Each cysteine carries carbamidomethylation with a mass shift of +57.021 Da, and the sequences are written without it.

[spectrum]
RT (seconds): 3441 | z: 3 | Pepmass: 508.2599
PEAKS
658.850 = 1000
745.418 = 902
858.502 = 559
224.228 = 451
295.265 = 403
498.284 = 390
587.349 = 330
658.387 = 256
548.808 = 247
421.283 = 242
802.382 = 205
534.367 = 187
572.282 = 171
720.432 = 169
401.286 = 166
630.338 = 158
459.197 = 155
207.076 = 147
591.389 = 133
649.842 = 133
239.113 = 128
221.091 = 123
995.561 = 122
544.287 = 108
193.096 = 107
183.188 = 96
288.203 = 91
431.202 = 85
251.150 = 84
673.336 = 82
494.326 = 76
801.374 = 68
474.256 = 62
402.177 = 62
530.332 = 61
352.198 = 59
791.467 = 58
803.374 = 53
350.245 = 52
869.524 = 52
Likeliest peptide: (+43.01)-YGYTHLSAGELLR
Confidence in the match: 99%
Mass error: +0.2 ppm
Matched intensity: 66%
Backbone bonds with an ion: 11 of 12
Source protein: UMP-CMP kinase (CMPK1, P30085)
Protein's organism: Homo sapiens
Order not fixed by the main ion series: L12-R13
Explained peaks: 658.850 y12^2, 745.418 y7, 858.502 y8, 498.284 y9^2, 587.349 y5, 658.387 y6, 548.808 y10^2, 401.286 y3, 630.338 y11^2, 459.197 internal GYTH, 207.076 b1, 649.842 y12-H2O^2, 239.113 internal TH, 221.091 internal GY, 995.561 y9, 193.096 internal GY-CO, 288.203 y2, 251.150 internal HL, 402.177 internal YTH, 530.332 y4, 352.198 internal THL

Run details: The sample under study is from Homo sapiens. Protease for the digest: trypsin. Fragmentation = HCD.